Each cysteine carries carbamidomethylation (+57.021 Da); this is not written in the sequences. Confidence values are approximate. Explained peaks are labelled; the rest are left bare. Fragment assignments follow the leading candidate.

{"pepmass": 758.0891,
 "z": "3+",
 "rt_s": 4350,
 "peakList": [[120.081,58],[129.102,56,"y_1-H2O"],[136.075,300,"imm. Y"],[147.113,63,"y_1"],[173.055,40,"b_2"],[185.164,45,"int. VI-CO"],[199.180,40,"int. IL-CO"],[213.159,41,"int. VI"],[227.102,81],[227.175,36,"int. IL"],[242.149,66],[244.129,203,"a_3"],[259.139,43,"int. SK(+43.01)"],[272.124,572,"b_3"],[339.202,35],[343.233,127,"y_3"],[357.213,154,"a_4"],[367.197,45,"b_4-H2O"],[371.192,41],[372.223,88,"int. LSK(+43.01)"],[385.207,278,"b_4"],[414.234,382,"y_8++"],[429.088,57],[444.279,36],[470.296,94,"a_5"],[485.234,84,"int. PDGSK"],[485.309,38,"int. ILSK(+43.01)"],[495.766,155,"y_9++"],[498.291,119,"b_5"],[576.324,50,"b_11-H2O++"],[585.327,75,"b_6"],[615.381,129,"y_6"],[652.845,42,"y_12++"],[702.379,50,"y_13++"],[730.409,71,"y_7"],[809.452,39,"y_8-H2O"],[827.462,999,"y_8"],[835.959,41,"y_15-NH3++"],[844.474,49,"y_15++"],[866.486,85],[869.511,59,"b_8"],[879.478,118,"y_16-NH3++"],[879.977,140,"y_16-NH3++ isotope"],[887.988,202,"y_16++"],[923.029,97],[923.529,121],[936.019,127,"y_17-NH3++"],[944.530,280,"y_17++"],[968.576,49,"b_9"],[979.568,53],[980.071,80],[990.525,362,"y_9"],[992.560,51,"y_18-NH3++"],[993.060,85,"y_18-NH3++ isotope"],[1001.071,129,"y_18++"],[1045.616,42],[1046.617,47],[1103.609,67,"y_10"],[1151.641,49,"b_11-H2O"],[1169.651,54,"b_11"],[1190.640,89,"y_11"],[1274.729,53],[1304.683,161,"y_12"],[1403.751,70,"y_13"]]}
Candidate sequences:
* N(+0.98)GVILSK(+43.01)LVNSLYPDGSKPVK (prob. 0.99)
Calculated monoisotopic mass: 2271.2474 Da
Precursor error: -0.9 ppm
Matched intensity: 87%
Cleavages seen: 15 of 20
Observed mass: 2271.245 Da

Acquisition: The sample was obtained from Homo sapiens. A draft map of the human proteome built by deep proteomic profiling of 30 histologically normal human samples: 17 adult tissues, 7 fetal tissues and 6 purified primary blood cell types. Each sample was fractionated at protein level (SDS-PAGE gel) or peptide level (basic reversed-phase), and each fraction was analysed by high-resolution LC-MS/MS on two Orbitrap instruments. Proteolysis: trypsin. Which fragmentation method? HCD.